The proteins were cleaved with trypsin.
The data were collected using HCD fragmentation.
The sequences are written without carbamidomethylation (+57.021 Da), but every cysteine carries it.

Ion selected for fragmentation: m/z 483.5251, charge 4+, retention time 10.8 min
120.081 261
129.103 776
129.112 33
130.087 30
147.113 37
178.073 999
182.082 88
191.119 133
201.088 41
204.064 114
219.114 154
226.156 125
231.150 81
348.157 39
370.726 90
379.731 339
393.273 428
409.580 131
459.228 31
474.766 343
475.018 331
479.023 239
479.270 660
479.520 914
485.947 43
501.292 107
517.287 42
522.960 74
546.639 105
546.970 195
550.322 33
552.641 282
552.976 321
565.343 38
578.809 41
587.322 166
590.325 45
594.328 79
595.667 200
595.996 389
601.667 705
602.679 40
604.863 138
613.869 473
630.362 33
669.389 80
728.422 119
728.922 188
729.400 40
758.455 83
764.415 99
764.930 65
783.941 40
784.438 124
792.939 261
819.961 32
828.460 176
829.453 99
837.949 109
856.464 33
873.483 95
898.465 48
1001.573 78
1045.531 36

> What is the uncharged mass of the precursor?
1930.071 Da; that is (m/z − 1.00728) times 4.

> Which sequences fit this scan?
KFAETQPKKDTPRKEK
Conf.: confident

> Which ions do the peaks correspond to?
479.520	precursor-NH3 4+ isotope
129.103	y_1-H2O
601.667	y_15 3+
479.270	precursor-NH3 4+
613.869	y_10 2+
595.996	b_15 3+ isotope
379.731	y_6 2+
552.976	b_14 3+ isotope
552.641	b_14 3+
120.081	F immonium
792.939	y_13 2+
479.023	precursor-H2O 4+
595.667	b_15 3+
728.922	y_12 2+ isotope
828.460	b_14 2+
587.322	b_10 2+
219.114	internal-FA
604.863	y_10-H2O 2+
191.119	internal-FA-CO
409.580	y_10 3+
226.156	internal-PK
784.438	y_13-NH3 2+
728.422	y_12 2+
501.292	y_8 2+
764.415	b_13 2+
873.483	y_7
370.726	y_6-H2O 2+
758.455	y_6
669.389	y_11-NH3 2+
1001.573	y_8
485.947	y_12 3+
201.088	internal-AE
578.809	b_10-NH3 2+
783.941	y_13-H2O 2+
348.157	internal-FAE
565.343	y_9 2+
147.113	y_1
856.464	y_7-NH3
129.112	R immonium
819.961	b_14-NH3 2+
459.228	b_4-NH3
130.087	y_1-NH3

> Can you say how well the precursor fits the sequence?
Calc. m/z 483.5232, error +4.0 ppm.

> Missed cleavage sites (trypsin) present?
The number of missed sites is 5: after K1, K8, K9, R13 and K14.

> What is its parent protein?
Elongation factor 1-gamma (EEF1G, P26641), residues 220 to 235.

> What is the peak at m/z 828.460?
m/z 828.460: b_14 2+, the first 14 residues (KFAETQPKKDTPRK), charge 2+.